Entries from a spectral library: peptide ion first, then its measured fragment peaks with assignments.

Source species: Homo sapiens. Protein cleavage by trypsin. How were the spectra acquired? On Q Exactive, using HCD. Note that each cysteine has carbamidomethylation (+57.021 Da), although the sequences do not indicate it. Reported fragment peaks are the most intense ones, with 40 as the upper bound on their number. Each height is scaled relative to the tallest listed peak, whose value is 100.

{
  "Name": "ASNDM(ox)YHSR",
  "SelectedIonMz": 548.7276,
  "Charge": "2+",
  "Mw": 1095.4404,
  "ions": [
  {"mz": 113.071, "I": 14},
  {"mz": 131.081, "I": 36, "label": "a2"},
  {"mz": 159.076, "I": 40, "label": "b2"},
  {"mz": 175.119, "I": 43, "label": "y1"},
  {"mz": 202.082, "I": 23, "label": "int(SN)"},
  {"mz": 259.139, "I": 14},
  {"mz": 262.151, "I": 100, "label": "y2"},
  {"mz": 317.108, "I": 16, "label": "int(SND)"},
  {"mz": 355.157, "I": 18, "label": "y5++"},
  {"mz": 380.671, "I": 13, "label": "y6-CH4SO++"},
  {"mz": 388.145, "I": 15, "label": "b4"},
  {"mz": 399.209, "I": 100, "label": "y3"},
  {"mz": 412.671, "I": 16, "label": "y6++"},
  {"mz": 417.663, "I": 13},
  {"mz": 429.179, "I": 24},
  {"mz": 437.693, "I": 34, "label": "y7-CH4SO++"},
  {"mz": 461.180, "I": 20, "label": "y7-NH3++"},
  {"mz": 463.690, "I": 13},
  {"mz": 469.691, "I": 45, "label": "y7++"},
  {"mz": 472.697, "I": 17},
  {"mz": 481.209, "I": 40, "label": "y8-CH4SO++"},
  {"mz": 486.200, "I": 13},
  {"mz": 486.696, "I": 15},
  {"mz": 499.208, "I": 15},
  {"mz": 504.695, "I": 18, "label": "y8-NH3++"},
  {"mz": 507.723, "I": 17},
  {"mz": 508.217, "I": 26},
  {"mz": 513.208, "I": 44, "label": "y8++"},
  {"mz": 516.727, "I": 40, "label": "parent-CH4SO++"},
  {"mz": 518.231, "I": 25},
  {"mz": 529.381, "I": 13},
  {"mz": 540.215, "I": 15, "label": "parent-NH3++"},
  {"mz": 562.272, "I": 89, "label": "y4"},
  {"mz": 645.308, "I": 58, "label": "y5-CH4SO"},
  {"mz": 709.307, "I": 43, "label": "y5"},
  {"mz": 760.335, "I": 62, "label": "y6-CH4SO"},
  {"mz": 824.333, "I": 49, "label": "y6"},
  {"mz": 857.351, "I": 14},
  {"mz": 874.380, "I": 58, "label": "y7-CH4SO"},
  {"mz": 938.377, "I": 28, "label": "y7"}
]
}
Probability: 0.99

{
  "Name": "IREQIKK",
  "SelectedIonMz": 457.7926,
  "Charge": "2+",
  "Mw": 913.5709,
  "ions": [
  {"mz": 101.107, "I": 1, "label": "imm. K"},
  {"mz": 110.071, "I": 1},
  {"mz": 129.102, "I": 100, "label": "y1-H2O"},
  {"mz": 129.108, "I": 1},
  {"mz": 130.086, "I": 28, "label": "y1-NH3"},
  {"mz": 147.106, "I": 1},
  {"mz": 147.113, "I": 41, "label": "y1"},
  {"mz": 204.134, "I": 5},
  {"mz": 226.155, "I": 6},
  {"mz": 230.150, "I": 5},
  {"mz": 242.185, "I": 3, "label": "int(IK)"},
  {"mz": 250.153, "I": 1},
  {"mz": 253.165, "I": 6, "label": "b2-NH3"},
  {"mz": 254.149, "I": 4},
  {"mz": 257.196, "I": 4, "label": "y2-H2O"},
  {"mz": 258.181, "I": 1, "label": "y2-NH3"},
  {"mz": 264.150, "I": 2, "label": "b4++"},
  {"mz": 270.192, "I": 3, "label": "b2"},
  {"mz": 275.207, "I": 12, "label": "y2"},
  {"mz": 393.744, "I": 11},
  {"mz": 399.234, "I": 5, "label": "b3"},
  {"mz": 414.234, "I": 3},
  {"mz": 440.249, "I": 3},
  {"mz": 448.786, "I": 10, "label": "parent-H2O++"},
  {"mz": 449.281, "I": 8, "label": "parent-NH3++"},
  {"mz": 499.297, "I": 3, "label": "a4"},
  {"mz": 510.265, "I": 5, "label": "b4-NH3"},
  {"mz": 527.292, "I": 29, "label": "b4"},
  {"mz": 595.355, "I": 1},
  {"mz": 612.381, "I": 51, "label": "a5"},
  {"mz": 623.349, "I": 3, "label": "b5-NH3"},
  {"mz": 640.376, "I": 46, "label": "b5"},
  {"mz": 645.391, "I": 4, "label": "y5"},
  {"mz": 655.387, "I": 1},
  {"mz": 657.402, "I": 13},
  {"mz": 658.397, "I": 4},
  {"mz": 751.445, "I": 1, "label": "b6-NH3"},
  {"mz": 768.470, "I": 73, "label": "b6"},
  {"mz": 785.488, "I": 1},
  {"mz": 786.480, "I": 16}
]
}
Probability: 0.99